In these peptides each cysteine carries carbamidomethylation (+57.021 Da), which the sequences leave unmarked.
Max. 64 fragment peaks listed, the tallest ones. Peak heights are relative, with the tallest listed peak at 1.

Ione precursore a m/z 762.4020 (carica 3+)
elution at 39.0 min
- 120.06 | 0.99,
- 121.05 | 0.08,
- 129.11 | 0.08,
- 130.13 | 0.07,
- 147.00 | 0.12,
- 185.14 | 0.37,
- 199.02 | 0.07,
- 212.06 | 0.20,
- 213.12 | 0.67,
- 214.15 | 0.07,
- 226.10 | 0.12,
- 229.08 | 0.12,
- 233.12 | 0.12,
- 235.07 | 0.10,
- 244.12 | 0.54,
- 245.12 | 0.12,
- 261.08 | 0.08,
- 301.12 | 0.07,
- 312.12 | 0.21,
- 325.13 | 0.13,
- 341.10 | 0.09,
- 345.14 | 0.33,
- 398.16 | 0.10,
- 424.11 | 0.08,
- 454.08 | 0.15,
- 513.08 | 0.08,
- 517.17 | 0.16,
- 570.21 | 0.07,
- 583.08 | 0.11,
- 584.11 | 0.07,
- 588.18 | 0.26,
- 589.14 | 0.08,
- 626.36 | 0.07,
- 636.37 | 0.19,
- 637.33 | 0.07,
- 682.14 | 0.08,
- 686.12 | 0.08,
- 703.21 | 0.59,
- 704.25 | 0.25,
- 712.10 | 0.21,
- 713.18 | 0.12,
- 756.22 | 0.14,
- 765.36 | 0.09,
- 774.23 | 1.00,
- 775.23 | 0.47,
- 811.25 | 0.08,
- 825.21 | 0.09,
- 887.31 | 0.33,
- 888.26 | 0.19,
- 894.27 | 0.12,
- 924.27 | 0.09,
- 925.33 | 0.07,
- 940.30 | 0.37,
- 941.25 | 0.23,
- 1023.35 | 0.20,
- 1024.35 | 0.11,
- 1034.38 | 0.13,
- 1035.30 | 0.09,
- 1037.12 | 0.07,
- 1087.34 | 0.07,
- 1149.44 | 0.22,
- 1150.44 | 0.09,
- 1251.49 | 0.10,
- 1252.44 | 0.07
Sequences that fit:
- VIVPNIEEELDFLADATATPK: 99%
Precursor mass error: +0.1 ppm
Intensity explained: 73%
Bond coverage: 16 of 20
Measured neutral mass: 2284.184 Da
Order not shown by the fragments: V1-I2, P4-I6, T17-A18
Annotation: imm F at 120.06 | y1-H2O at 129.11 | y1 at 147.00 | a2 at 185.14 | b2 at 213.12 | y2-H2O at 226.10 | y2 at 244.12 | b3 at 312.12 | y3 at 345.14 | y4-H2O at 398.16 | y5 at 517.17 | y6-H2O at 570.21 | y6 at 588.18 | y6 13C at 589.14 | b11++ at 626.36 | b6 at 636.37 | b6 13C at 637.33 | y7-NH3 at 686.12 | y7 at 703.21 | y7 13C at 704.25 | b7 at 765.36 | y8 at 774.23 | y8 13C at 775.23 | y15++ at 825.21 | y9 at 887.31 | y9 13C at 888.26 | b8 at 894.27 | b9 at 1023.35 | b9 13C at 1024.35 | y10 at 1034.38 | y10 13C at 1035.30 | y19++ at 1037.12 | y11 at 1149.44 | y11 13C at 1150.44 | b11 at 1251.49 | b11 13C at 1252.44

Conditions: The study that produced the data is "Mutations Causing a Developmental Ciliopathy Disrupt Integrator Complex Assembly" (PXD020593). The study covers Drosophila melanogaster and Homo sapiens. Recorded for this sample: strain: S2. Enzyme used for proteolysis: trypsin. Spectrometer: Orbitrap Fusion. The fragment scans are low resolution (about ±0.5 m/z).